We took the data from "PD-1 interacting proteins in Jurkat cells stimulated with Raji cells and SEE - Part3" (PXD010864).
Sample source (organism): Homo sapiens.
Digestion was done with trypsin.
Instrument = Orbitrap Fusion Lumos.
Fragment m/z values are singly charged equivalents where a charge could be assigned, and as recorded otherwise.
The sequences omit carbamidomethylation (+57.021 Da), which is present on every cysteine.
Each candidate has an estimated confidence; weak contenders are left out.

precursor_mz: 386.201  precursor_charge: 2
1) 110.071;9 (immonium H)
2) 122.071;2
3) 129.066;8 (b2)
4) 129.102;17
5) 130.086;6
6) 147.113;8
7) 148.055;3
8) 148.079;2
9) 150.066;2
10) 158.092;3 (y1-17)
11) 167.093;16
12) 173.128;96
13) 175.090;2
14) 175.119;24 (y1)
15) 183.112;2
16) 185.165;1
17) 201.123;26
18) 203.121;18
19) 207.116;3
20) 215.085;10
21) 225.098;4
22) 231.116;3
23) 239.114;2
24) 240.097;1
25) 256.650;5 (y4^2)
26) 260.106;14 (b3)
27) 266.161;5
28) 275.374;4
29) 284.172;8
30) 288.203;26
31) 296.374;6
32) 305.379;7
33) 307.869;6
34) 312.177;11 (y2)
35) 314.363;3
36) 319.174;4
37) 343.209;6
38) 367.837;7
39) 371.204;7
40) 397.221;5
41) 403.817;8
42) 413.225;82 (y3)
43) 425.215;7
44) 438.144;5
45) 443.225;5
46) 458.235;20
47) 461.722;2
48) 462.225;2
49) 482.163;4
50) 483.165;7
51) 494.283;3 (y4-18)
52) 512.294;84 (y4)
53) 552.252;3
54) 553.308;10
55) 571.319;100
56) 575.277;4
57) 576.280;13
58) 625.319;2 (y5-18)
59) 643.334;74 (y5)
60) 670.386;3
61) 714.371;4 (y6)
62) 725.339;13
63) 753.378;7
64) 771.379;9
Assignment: GAMVTHR
Match probability: 99%
Mods: none; Molecular formula: C31H54N12O9S; Calculated mass: 770.3857 Da; Matched intensity: 38%; Backbone bonds with an ion: 6 of 6; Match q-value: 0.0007; From protein: Long-chain-fatty-acid--CoA ligase 1 (ACSL1, P33121); Residues: 285-291; Precursor neutral mass: 770.387 Da